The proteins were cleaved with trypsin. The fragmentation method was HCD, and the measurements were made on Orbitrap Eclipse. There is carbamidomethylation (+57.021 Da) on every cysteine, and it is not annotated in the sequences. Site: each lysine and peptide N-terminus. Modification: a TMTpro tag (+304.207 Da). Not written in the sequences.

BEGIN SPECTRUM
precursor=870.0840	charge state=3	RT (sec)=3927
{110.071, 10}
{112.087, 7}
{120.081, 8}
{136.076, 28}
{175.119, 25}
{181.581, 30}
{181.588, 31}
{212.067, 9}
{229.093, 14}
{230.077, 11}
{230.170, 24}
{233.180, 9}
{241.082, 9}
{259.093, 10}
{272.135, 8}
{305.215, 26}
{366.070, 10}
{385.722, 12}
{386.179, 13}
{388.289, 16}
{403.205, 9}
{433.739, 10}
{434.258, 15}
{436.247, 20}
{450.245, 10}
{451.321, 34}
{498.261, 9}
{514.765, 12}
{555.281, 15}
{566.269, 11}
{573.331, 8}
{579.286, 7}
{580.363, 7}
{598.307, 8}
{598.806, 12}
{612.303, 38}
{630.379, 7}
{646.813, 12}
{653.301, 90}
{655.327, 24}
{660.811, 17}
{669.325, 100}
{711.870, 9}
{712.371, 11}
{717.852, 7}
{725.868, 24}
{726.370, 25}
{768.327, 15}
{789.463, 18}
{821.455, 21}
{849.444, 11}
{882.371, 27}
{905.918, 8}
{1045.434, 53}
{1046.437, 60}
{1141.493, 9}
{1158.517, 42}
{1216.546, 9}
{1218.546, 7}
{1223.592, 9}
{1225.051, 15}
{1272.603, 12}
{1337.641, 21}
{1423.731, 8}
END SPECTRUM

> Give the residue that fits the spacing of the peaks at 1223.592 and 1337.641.
Here the gap is 114.049, a match for asparagine (N) with its residue mass of 114.043.

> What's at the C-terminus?
Arginine, written R.

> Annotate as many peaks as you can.
112.09	imm. R-NH3
120.08	imm. F
136.08	imm. Y
175.12	y1
229.09	internal-NN
230.08	internal-ND
241.08	internal-EE-H2O
259.09	internal-EE
272.14	y2-NH3
305.22	cleaved tag
386.18	y3-NH3
403.21	y3
433.74	b4++
498.26	b5++
555.28	b6++
566.27	y4
573.33	b2-NH3
612.30	b7++
653.30	y5
660.81	b8-NH3++
669.33	b8++
725.87	b9++
726.37	b9++ iso1
768.33	y6
849.44	b4-NH3
882.37	y7
1045.43	y8
1046.44	y8 iso1
1141.49	y9-NH3
1158.52	y9
1223.59	b7
1337.64	b8

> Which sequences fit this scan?
REFEENNNIIYNDSYNNR
Certainty: 99%

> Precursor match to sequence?
The error is +1.0 ppm, given a calculated m/z of 870.0831.

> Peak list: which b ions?
b4, b5, b6, b7, b8 and b9.